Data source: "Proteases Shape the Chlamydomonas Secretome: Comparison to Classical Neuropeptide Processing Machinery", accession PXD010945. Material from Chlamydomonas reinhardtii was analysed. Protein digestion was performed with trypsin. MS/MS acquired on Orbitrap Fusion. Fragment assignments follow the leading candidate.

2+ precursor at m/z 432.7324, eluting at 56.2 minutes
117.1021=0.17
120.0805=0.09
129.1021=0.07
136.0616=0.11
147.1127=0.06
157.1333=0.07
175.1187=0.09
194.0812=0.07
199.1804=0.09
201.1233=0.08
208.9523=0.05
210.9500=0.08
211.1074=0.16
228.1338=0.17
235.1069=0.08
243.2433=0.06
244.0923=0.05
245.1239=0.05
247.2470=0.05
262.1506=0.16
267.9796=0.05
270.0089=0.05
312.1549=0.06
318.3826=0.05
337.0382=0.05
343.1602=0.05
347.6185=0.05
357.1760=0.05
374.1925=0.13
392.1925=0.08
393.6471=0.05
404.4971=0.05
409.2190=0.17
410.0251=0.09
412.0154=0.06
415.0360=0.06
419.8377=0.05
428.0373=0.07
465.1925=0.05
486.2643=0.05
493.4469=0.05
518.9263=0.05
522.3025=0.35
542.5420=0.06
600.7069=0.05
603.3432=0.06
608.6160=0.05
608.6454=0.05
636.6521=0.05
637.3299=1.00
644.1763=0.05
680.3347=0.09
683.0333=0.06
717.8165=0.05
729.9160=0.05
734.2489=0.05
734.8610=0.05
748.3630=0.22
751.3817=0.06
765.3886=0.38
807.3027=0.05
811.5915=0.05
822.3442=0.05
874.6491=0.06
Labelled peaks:
* 175.1187 = y1
* 262.1506 = y2
* 409.2190 = y3
* 522.3025 = y4
* 637.3299 = y5
* 765.3886 = y6
* 228.1338 = b2
* 343.1602 = b3
* 245.1239 = y2-NH3
* 392.1925 = y3-NH3
* 748.3630 = y6-NH3
* 374.1925 = y6-H2O++
* 211.1074 = b2-NH3
* 235.1069 = int. FS
* 244.0923 = int. QD
* 357.1760 = int. QDI
* 120.0805 = imm(F)
Candidate: VQDIFSR - confident, 99%
Modifications: none; Precursor mass error: +0.2 ppm; Matched intensity: 54%; Bond coverage: 6 of 6; Protein match: Uncharacterized protein (CHLRE_01g038850v5, A0A2K3E781); Taxon: Chlamydomonas reinhardtii; Observed mass: 863.450 Da; Residues whose order the peaks leave open: none